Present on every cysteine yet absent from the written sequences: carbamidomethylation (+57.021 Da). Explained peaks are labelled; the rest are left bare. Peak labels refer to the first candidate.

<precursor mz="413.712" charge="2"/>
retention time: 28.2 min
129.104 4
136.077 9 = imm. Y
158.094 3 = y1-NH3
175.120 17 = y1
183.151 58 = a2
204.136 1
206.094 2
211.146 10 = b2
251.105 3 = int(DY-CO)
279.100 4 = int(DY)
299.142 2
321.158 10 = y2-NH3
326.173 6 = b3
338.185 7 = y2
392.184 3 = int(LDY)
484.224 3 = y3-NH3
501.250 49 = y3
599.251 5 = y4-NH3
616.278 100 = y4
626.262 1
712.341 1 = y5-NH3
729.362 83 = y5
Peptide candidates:
* PLDYYR - 99%
Modifications: none
Formula: C39H55N9O11
Intensity explained: 97%
Bonds covered: 5 of 5
Organism: Homo sapiens
Observed mass: 825.409 Da
Order taken from the database: none

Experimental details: Sample origin: Homo sapiens. The digest was prepared with trypsin. Fragmented using HCD.